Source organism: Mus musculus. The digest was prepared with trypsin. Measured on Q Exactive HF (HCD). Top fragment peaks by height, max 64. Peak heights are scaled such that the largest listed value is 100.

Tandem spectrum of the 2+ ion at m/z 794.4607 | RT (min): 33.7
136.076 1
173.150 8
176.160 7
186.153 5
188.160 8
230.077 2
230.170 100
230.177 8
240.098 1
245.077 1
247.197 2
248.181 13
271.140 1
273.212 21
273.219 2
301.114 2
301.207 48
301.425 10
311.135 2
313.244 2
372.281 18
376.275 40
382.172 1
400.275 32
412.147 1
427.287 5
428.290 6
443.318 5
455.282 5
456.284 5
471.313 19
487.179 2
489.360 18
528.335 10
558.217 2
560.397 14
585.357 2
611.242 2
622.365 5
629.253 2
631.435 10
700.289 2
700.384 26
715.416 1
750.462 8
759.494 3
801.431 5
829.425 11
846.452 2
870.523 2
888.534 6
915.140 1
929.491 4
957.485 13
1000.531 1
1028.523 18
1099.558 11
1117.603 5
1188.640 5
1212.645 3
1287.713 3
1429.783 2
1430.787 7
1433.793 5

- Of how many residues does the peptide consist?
  Length: 12 residues.

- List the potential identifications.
  [TMT6plex]-AVAGGDEQAAIK[TMT6plex]
Assignment confidence: confident, 99%
Alternatives: nothing close

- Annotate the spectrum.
  230.077 -> int GGD; 230.170 -> tag ion; 245.077 -> int DE; 271.140 -> int QAA; 273.212 -> a1; 301.114 -> int AGGD; 301.207 -> b1; 372.281 -> a2; 376.275 -> y1; 400.275 -> b2; 443.318 -> a3; 471.313 -> b3; 489.360 -> y2; 528.335 -> b4; 560.397 -> y3; 585.357 -> b5; 631.435 -> y4; 700.384 -> b6; 759.494 -> y5; 801.431 -> a7; 829.425 -> b7; 870.523 -> y6-H2O; 888.534 -> y6; 929.491 -> a8; 957.485 -> b8; 1000.531 -> a9; 1028.523 -> b9; 1099.558 -> b10; 1117.603 -> y9; 1188.640 -> y10; 1212.645 -> b11; 1287.713 -> y11

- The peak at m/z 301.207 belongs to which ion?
  At m/z 301.207: b1, corresponding to the first residue (A), charge 1+.

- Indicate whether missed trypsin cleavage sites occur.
  There are none.

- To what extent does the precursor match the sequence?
  m/z calculated: 794.4590. Resulting error: +2.2 ppm.